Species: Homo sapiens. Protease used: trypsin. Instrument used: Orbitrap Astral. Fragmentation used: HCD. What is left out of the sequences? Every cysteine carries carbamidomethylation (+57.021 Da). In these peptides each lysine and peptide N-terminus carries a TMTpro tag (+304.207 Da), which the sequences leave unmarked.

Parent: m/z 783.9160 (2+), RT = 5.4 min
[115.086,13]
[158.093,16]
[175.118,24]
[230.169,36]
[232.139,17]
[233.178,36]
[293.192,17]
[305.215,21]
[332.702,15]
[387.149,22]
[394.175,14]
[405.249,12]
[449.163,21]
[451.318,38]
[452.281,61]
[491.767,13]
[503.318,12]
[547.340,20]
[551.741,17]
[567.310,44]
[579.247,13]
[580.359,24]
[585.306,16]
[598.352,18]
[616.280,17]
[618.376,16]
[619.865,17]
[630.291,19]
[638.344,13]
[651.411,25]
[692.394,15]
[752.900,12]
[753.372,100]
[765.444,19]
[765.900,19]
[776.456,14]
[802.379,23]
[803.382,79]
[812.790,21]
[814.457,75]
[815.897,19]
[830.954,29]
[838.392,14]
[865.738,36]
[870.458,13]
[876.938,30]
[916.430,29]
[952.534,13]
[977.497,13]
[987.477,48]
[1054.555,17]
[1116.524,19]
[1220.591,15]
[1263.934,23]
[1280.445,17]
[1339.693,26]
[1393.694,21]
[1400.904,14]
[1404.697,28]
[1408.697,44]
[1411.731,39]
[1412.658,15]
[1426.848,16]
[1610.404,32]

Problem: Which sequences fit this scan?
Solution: FDADYAEK (confident, 99%)

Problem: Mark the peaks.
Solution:
m/z 451.318: y1
m/z 580.359: y2
m/z 651.411: y3
m/z 814.457: y4
m/z 452.281: b1
m/z 567.310: b2
m/z 638.344: b3
m/z 753.372: b4
m/z 916.430: b5
m/z 987.477: b6
m/z 1116.524: b7
m/z 491.767: y6-H2O++
m/z 305.215: cleaved tag

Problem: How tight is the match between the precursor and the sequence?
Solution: Computed m/z 783.9184, giving -3.1 ppm error.

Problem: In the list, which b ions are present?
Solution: b1, b2, b3, b4, b5, b6 and b7.

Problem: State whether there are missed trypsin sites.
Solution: None were missed.